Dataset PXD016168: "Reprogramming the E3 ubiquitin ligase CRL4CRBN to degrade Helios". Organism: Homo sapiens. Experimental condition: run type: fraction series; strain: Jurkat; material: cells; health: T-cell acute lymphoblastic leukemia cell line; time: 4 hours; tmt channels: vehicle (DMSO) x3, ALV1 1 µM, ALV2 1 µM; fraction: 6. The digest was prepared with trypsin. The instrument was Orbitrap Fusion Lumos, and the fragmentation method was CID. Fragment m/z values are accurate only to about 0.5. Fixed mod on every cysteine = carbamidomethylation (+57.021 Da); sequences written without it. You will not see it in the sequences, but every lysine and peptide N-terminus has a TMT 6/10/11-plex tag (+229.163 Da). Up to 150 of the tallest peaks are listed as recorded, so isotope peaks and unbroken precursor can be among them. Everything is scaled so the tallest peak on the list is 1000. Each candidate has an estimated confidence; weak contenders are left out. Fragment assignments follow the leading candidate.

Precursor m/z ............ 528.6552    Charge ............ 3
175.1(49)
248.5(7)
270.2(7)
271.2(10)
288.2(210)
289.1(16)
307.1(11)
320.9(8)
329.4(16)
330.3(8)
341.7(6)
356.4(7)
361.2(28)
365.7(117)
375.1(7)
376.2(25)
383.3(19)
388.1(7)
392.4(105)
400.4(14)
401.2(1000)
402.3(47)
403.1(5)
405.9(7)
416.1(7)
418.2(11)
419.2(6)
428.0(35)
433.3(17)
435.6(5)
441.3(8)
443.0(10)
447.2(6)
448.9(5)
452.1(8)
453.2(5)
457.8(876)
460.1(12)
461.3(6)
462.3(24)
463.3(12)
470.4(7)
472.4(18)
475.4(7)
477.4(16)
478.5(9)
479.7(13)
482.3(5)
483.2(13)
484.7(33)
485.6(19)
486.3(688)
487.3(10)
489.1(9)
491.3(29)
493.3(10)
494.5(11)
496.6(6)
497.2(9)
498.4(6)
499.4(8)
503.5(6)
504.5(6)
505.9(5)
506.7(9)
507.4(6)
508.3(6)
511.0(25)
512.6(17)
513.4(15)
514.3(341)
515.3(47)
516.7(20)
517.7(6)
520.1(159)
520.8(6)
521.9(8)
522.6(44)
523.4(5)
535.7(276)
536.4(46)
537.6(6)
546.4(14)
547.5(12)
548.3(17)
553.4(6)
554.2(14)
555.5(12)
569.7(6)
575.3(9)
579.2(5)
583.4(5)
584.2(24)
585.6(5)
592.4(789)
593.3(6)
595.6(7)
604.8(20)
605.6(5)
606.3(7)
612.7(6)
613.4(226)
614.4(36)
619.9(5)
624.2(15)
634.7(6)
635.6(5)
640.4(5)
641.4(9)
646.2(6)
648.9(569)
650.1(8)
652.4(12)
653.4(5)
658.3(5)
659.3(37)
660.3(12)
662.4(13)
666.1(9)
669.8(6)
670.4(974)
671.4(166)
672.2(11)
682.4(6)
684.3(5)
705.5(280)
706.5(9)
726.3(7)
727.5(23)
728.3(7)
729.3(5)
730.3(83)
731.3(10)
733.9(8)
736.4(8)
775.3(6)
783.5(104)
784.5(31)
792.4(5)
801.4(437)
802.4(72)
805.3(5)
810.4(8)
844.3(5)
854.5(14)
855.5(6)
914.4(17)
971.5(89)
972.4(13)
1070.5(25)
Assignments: 175.1 y1, 288.2 y2, 401.2 y3, 514.3 y4, 613.4 y5, 670.4 y6, 783.5 y7, 428.0 y8^2, 361.2 b1, 659.3 b5, 730.3 b6, 365.7 b6^2, 801.4 b7, 457.8 b8^2, 971.5 b9, 486.3 b9^2, 1070.5 b10, 592.4 b11^2, 648.9 b12^2, 705.5 b13^2, 584.2 b4-H2O, 392.4 y7^2 or b7-H2O^2, 535.7 b10^2 or y11^2, 522.6 precursor-H2O^3, 402.3 y3 13C, 614.4 y5 13C, 660.3 b5 13C, 671.4 y6 13C, 731.3 b6 13C, 784.5 y7 13C, 802.4 b7 13C, 972.4 b9 13C
Leading candidate: MGPSGAALGVLILR, probability 99%
Theoretical neutral mass: 1582.9432 Da
Error: +0.4 ppm
Explained intensity: 85%
Backbone bonds with an ion: 10 of 13
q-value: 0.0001
Species: Homo sapiens